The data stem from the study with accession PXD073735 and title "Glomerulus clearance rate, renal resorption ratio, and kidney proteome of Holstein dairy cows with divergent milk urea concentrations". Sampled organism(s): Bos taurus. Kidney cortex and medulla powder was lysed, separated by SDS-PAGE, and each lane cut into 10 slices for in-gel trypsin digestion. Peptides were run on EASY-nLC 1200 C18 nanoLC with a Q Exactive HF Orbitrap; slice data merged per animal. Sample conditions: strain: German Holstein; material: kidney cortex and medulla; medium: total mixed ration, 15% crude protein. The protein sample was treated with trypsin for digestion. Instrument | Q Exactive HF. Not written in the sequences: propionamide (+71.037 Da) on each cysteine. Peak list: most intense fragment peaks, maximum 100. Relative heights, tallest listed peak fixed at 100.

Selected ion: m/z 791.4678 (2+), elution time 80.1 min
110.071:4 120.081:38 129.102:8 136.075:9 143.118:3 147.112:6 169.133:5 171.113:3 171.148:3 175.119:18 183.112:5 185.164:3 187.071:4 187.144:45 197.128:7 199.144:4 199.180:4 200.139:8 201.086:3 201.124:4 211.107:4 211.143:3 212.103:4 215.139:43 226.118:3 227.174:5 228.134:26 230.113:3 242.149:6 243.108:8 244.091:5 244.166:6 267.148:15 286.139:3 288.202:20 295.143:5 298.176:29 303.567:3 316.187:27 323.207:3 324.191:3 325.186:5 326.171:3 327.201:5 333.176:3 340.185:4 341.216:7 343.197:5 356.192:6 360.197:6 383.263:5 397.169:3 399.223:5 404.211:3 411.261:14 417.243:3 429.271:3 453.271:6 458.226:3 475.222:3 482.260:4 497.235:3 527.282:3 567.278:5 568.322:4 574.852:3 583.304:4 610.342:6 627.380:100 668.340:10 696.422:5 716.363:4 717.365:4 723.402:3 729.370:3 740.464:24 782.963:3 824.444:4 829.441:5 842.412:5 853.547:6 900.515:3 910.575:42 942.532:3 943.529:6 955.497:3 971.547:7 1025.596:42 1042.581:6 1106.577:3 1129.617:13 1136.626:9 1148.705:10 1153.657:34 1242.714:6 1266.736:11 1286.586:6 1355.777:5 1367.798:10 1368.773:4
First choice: TLTLQDGLIPLEIR 99%
Theoretical neutral mass: 1580.9138 Da
Error: +4.6 ppm
Intensity explained: 60%
Backbone bonds with an ion: 11 of 13
Species: Bos taurus
Observed mass: 1580.921 Da
Matched peaks: 627.380 [y5] | 187.144 [a2] | 215.139 [b2] | 1025.596 [y9] | 910.575 [y8] | 1153.657 [y10] | 298.176 [b3-H2O] | 316.187 [b3] | 740.464 [y6] | 288.202 [y2] | 175.119 [y1] | 411.261 [b4-H2O] | 1266.736 [y11] | 1367.798 [y12] | 1136.626 [y10-NH3] | 197.128 [b2-H2O] | 853.547 [y7] | 242.149 [internal LQ] | 453.271 [internal IPLE] | 227.174 [internal LI] | 343.197 [internal TLQ] | 325.186 [internal TLQ-H2O] | 244.091 [internal QD] | 399.223 [internal DGLI] | 568.322 [y10-H2O++] | 824.444 [b8-H2O] | 199.180 [internal LI-CO] | 340.185 [internal PLE] | 458.226 [internal TLQD] | 171.113 [internal GL] | 211.143 [internal IP] | 417.243 [y3] | 286.139 [internal DGL] | 729.370 [b7] | 143.118 [internal GL-CO] | 429.271 [b4]